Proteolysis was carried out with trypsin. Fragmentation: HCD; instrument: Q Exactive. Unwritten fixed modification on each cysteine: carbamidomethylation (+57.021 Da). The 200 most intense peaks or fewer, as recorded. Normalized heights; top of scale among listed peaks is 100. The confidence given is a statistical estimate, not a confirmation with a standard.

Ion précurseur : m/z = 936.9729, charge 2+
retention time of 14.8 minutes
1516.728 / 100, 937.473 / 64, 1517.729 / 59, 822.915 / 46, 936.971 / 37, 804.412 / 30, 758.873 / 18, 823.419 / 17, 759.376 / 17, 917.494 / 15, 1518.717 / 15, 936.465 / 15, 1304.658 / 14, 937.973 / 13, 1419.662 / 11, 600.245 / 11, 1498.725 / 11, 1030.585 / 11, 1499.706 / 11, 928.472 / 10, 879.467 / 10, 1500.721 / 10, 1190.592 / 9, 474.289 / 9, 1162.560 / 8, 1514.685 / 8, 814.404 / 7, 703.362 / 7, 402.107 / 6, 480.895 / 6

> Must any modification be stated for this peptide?
None.

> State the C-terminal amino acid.
Lysine, symbol K.

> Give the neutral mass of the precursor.
1871.931 Da; that is (m/z − 1.00728) times 2.

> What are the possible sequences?
DIKPDNCLITNDDVLK
Est. probability: 99%

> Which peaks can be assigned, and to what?
474.289 (y4), 703.362 (y6), 804.412 (y7), 917.494 (y8), 1030.585 (y9), 1190.592 (y10), 1304.658 (y11), 1419.662 (y12), 1516.728 (y13), 758.873 (y13 2+), 822.915 (y14 2+), 879.467 (y15 2+), 1514.685 (b13), 1498.725 (y13-H2O), 1499.706 (y13-NH3), 814.404 (y14-NH3 2+), 928.472 (p-NH3 2+), 936.971 (p 2+), 600.245 (PDNCL internal), 759.376 (y13 2+ iso1), 823.419 (y14 2+ iso1), 937.473 (p 2+ iso1), 937.973 (p 2+ iso2), 1500.721 (y13-NH3 iso1), 1517.729 (y13 iso1)

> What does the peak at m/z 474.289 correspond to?
Assignment for m/z 474.289: y4, i.e. the last 4 residues (DVLK), charge 1+.

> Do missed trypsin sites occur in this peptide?
No.

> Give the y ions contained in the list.
y4, y6, y7, y8, y9, y10, y11, y12, y13, y14 and y15.

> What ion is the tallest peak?
m/z 1516.728, ion y13, the last 13 residues (PDNCLITNDDVLK), charge 1+.